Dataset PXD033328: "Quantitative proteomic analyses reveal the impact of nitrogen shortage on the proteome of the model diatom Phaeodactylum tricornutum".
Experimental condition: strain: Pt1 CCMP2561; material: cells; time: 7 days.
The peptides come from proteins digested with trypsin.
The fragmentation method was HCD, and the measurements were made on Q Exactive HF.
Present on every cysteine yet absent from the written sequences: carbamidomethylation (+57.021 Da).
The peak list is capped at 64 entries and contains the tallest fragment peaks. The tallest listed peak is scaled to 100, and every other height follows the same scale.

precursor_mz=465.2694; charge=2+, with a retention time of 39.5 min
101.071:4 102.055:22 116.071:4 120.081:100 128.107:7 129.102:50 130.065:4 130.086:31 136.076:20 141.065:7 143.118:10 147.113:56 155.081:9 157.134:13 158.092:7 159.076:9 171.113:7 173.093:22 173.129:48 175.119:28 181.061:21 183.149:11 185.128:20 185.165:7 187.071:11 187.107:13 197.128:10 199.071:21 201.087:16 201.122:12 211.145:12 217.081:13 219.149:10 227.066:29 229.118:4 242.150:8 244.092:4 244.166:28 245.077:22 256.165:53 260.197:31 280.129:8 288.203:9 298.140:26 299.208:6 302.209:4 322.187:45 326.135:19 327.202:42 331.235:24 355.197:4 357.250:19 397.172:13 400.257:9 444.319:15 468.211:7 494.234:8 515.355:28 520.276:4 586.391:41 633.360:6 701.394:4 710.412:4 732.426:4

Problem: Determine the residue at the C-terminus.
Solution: K, lysine.

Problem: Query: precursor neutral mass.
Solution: Result 928.524 Da; calc: (m/z − 1.00728) × 2.

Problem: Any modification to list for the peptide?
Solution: No, nothing to report.

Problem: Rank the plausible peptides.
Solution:
1. EDVAALAIK 99%

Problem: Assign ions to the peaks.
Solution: [(147.113, "y1+"), (260.197, "y2+"), (331.235, "y3+"), (444.319, "y4+"), (515.355, "y5+"), (586.391, "y6+"), (245.077, "b2+"), (129.102, "y1-H2O+"), (130.086, "y1-NH3+"), (227.066, "b2-H2O+"), (326.135, "b3-H2O+"), (397.172, "b4-H2O+"), (468.211, "b5-H2O+"), (102.055, "a1+"), (217.081, "a2+"), (242.150, "internal-VAA"), (256.165, "internal-AAL"), (327.202, "internal-AALA")]